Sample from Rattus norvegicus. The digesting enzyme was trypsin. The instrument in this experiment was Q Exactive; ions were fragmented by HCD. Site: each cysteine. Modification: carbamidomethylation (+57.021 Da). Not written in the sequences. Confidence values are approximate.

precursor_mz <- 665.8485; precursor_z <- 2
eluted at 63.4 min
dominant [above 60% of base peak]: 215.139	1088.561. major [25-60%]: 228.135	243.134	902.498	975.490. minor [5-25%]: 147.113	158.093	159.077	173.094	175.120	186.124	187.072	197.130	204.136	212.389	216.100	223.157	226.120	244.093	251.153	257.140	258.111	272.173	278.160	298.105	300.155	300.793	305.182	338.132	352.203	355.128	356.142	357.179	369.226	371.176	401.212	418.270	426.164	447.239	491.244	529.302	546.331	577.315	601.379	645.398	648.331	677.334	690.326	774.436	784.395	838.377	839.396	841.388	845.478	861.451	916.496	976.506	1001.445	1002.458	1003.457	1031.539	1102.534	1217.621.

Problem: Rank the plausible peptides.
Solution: LEGEGAEVQLTGK
Reliability: 99%

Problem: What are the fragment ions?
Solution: 147.113 [y1], 159.077 [TG internal], 186.124 [y2-H2O], 187.072 [EG internal], 204.136 [y2], 215.139 [a2], 228.135 [VQ internal], 243.134 [b2], 244.093 [GEG internal], 258.111 [EGA internal], 300.155 [b3], 305.182 [y3], 357.179 [EVQ internal], 418.270 [y4], 529.302 [y5-NH3], 546.331 [y5], 645.398 [y6], 774.436 [y7], 845.478 [y8], 902.498 [y9], 1031.539 [y10], 1088.561 [y11], 1217.621 [y12]

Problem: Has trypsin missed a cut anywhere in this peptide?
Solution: There are none.

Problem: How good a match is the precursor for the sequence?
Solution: Calculation gives m/z 665.8461, hence an error of +3.6 ppm.

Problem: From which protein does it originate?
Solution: Serine dehydratase-like (Sdsl, A0A6N3IN21), residues 106 to 118.